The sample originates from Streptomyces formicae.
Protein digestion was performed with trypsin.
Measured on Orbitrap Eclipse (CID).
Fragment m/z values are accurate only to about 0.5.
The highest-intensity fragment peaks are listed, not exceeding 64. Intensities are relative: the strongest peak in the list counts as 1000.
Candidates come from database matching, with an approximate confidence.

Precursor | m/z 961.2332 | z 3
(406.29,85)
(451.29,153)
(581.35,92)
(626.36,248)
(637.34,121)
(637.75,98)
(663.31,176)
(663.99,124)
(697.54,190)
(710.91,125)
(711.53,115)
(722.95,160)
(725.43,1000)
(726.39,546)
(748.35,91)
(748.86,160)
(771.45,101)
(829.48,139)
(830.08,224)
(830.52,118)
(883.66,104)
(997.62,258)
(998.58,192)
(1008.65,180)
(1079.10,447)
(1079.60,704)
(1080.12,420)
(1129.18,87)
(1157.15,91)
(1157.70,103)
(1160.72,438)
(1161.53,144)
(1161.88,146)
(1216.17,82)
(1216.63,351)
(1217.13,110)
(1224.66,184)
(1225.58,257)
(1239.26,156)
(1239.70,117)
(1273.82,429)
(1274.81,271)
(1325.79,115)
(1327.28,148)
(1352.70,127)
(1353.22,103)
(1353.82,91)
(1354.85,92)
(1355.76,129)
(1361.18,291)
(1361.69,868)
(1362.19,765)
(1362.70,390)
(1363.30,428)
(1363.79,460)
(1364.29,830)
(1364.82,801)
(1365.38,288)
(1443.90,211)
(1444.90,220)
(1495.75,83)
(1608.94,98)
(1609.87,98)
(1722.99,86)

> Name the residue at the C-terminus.
The residue is lysine (K).

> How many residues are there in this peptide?
It contains 18 residues.

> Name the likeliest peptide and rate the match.
[+304.2071]-TYGVPSVTDTLGILYNK[+304.2071]K[+304.2071] 99%

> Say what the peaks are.
- y1, 451.29
- y2, 883.66
- y3, 997.62
- y4, 1160.72
- y5, 1273.82
- y7, 1443.90
- y9 2+, 829.48
- y14 2+, 1079.60
- y16 2+, 1157.15
- b1, 406.29
- b3, 626.36
- b4, 725.43
- b7, 1008.65
- b9, 1224.66
- b10, 1325.79
- b10 2+, 663.31
- b12, 1495.75
- b12 2+, 748.86
- b13, 1608.94
- b17 2+, 1216.63
- b11-H2O 2+, 710.91
- b4 iso1, 726.39
- y3 iso1, 998.58
- y4 iso1, 1161.53
- y5 iso1, 1274.81
- y7 iso1, 1444.90
- b13 iso1, 1609.87